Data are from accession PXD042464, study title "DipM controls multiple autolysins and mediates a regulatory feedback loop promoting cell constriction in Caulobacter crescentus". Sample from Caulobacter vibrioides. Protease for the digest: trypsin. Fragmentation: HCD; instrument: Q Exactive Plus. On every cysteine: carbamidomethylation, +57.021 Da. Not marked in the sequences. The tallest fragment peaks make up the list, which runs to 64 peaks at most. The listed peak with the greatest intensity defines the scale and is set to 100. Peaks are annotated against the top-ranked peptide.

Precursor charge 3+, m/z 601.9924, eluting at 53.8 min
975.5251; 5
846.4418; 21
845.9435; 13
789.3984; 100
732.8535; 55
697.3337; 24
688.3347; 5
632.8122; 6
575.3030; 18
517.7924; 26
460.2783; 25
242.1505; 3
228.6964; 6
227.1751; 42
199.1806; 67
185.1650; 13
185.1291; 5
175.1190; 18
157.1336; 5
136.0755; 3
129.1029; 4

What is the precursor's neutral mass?
1802.955 Da, from (m/z − 1.00728) × 3.

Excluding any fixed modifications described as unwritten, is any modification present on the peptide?
Negative.

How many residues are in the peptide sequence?
A total of 16 residues.

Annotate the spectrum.
175.1190: y(1) +R
460.2783: y(8)++
517.7924: y(9)++ +D
575.3030: y(10)++ +D
632.8122: y(11)++ +D
697.3337: y(12)++ +E
732.8535: y(13)++ +A
789.3984: y(14)++ +L
845.9435: y(15)++ +L
227.1751: b(2) +IL
688.3347: y(12)-H2O++
199.1806: a(2)
157.1336: LA-CO internal
185.1291: LA internal
846.4418: y(15)++ iso1

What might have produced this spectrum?
1. ILLAEDDDSLRGFLAR (very high)

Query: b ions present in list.
b2.

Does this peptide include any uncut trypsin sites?
Cleavage was missed after R11, for a total of 1.

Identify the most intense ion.
The ion y(14)++ accounts for m/z 789.3984: the last 14 residues (LAEDDDSLRGFLAR), charge 2+.